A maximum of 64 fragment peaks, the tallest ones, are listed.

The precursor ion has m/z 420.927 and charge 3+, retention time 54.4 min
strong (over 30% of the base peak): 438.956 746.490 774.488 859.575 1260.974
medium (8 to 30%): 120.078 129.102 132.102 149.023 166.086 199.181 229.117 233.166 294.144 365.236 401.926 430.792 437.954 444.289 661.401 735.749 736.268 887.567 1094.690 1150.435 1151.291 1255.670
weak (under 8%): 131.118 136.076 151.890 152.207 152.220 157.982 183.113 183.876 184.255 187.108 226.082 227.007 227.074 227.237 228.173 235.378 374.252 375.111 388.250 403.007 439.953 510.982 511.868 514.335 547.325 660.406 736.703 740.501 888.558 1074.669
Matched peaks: b7 774.488, a7 746.490, a8 859.575, b6 661.401, b8 887.567, y1 132.102, b8(2+) 444.289, y2-NH3 229.117, b5 514.335, b2 228.173
Candidates, best first:
#1 KVKSAFLLQNL (confident)
Mods: none | Molecular formula: C59H101N15O15 | Bonds covered: 6 of 10 | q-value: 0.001 | Protein match: Hsp70-binding protein 1 (HSPBP1, Q9NZL4) | Location: 247-257 | Precursor neutral mass: 1259.759 Da

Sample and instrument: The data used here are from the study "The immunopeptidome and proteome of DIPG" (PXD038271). Sampled organism(s): Homo sapiens. The peptides were not produced by a protease digestion step.